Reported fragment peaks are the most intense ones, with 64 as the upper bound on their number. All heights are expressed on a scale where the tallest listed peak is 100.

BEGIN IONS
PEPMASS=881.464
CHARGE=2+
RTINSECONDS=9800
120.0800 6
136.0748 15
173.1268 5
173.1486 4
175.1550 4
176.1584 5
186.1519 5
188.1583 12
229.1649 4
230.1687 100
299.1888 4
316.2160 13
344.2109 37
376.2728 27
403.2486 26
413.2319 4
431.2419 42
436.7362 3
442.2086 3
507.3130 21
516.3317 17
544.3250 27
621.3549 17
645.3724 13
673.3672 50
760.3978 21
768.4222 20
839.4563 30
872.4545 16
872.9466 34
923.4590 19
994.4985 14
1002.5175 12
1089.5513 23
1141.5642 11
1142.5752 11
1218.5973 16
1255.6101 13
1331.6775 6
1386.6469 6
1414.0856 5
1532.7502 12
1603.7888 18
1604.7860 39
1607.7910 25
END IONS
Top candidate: (+229.16)-NSLESYAFNMK(+229.16)
Confidence: firm, 99%
Alternative assignments: none close
Modified residues: a TMT 6/10/11-plex tag on the N-terminus and a TMT 6/10/11-plex tag on K11
Theoretical neutral mass: 1760.9173 Da
Intensity explained: 82%
Bond coverage: 10 of 10
Measured neutral mass: 1760.913 Da
Fragment matches: 230.1687 is whole tag, 673.3672 is b4, 431.2419 is b2, 344.2109 is b1, 872.9466 is precursor-NH3++, 839.4563 is y5, 376.2728 is y1, 544.3250 is b3, 403.2486 is a2, 1089.5513 is y7, 760.3978 is b5, 507.3130 is y2, 768.4222 is y4, 923.4590 is b6, 621.3549 is y3, 516.3317 is a3, 872.4545 is precursor-H2O++, 1218.5973 is y8, 136.0748 is immonium Y, 994.4985 is b7, 1255.6101 is b9, 645.3724 is a4, 316.2160 is a1, 1002.5175 is y6, 1142.5752 is b8 isotope, 1141.5642 is b8, 120.0800 is immonium F, 1386.6469 is b10, 1331.6775 is y9, 413.2319 is b2-H2O

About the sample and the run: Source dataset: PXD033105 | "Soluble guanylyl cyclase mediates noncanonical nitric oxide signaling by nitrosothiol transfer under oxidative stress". Organisms in this study: Mus musculus and Rattus norvegicus. Cleavage enzyme: trypsin. MS used: Q Exactive HF.